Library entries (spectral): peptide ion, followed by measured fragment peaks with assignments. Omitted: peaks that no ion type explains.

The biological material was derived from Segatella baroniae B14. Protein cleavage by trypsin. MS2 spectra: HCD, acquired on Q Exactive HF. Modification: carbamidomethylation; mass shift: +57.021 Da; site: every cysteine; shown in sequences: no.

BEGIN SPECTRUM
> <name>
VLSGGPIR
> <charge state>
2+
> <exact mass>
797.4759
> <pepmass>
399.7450
185.165/1.000 <a2>
86.097/0.979 <immonium L/I>
72.081/0.965 <immonium V>
586.331/0.924 <y6>
213.160/0.262 <b2>
87.056/0.193 <int(GG-CO)>
499.298/0.172 <y5>
70.066/0.144 <immonium P>
175.119/0.118 <y1>
699.415/0.107 <y7>
442.278/0.054 <y4>
201.123/0.052 <int(LS)>
341.206/0.046 <y7-H2O 2+>
368.231/0.040 <y3-NH3>
385.257/0.038 <y3>
115.050/0.037 <int(GG)>
425.251/0.033 <y4-NH3>
569.305/0.030 <y6-NH3>
681.404/0.026 <y7-H2O>
173.129/0.024 <int(LS-CO)>
END SPECTRUM
Chance of being right: 99%

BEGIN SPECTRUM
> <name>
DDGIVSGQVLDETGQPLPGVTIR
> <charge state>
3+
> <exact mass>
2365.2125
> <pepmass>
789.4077
852.529/1.000 <y8>
642.393/0.678 <y6>
288.082/0.204 <b3>
401.166/0.120 <b4>
373.171/0.118 <a4>
321.700/0.100 <y6 2+>
1037.608/0.099 <y10>
183.149/0.084 <int(PL-CO)>
871.414/0.067 <b9>
231.061/0.063 <b2>
545.339/0.059 <y5>
1382.724/0.055 <y13>
1138.661/0.053 <y11>
273.119/0.050 <int(SGQ)>
372.186/0.050 <int(VSGQ)>
211.144/0.048 <int(PL)>
500.233/0.048 <b5>
389.252/0.044 <y3>
755.475/0.043 <y7>
175.119/0.038 <y1>
625.370/0.036 <y6-NH3>
1495.812/0.034 <y14>
772.349/0.032 <b8>
186.087/0.030 <int(GQ)>
245.075/0.029 <int(DE)>
1267.703/0.029 <y12>
287.134/0.028 <int(TGQ)>
644.286/0.024 <b7>
286.139/0.023 <int(DGI)>
1228.565/0.023 <b12>
187.108/0.022 <int(VS)>
963.551/0.021 <y9-NH3>
END SPECTRUM
Chance of being right: 99%

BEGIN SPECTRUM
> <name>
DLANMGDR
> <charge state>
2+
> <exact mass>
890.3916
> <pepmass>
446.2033
201.123/1.000 <a2>
663.287/0.414 <y6>
175.119/0.363 <y1>
229.118/0.267 <b2>
86.097/0.263 <immonium L/I>
592.251/0.233 <y5>
88.040/0.128 <a1>
347.167/0.125 <y3>
478.208/0.122 <y4>
575.223/0.060 <y5-NH3>
158.093/0.040 <y1-NH3>
646.263/0.038 <y6-NH3>
290.145/0.037 <y2>
300.157/0.034 <b3>
104.053/0.033 <immonium M>
112.087/0.029 <immonium R-NH3>
330.141/0.028 <y3-NH3>
87.056/0.028 <immonium N>
461.181/0.028 <y4-NH3>
END SPECTRUM
Chance of being right: 99%

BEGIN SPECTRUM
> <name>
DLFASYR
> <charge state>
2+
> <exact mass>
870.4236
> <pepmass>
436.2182
175.119/1.000 <y1>
86.097/0.894 <immonium L/I>
201.123/0.503 <a2>
120.081/0.456 <immonium F>
643.318/0.233 <y5>
496.250/0.203 <y4>
233.164/0.169 <int(LF-CO)>
229.118/0.120 <b2>
425.214/0.095 <y3>
158.092/0.095 <y1-NH3>
261.159/0.087 <int(LF)>
136.076/0.075 <immonium Y>
112.087/0.037 <immonium R-NH3>
191.117/0.036 <int(FA-CO)>
219.113/0.030 <int(FA)>
321.155/0.020 <y2-NH3>
88.040/0.017 <a1>
408.189/0.016 <y3-NH3>
END SPECTRUM
Chance of being right: 95%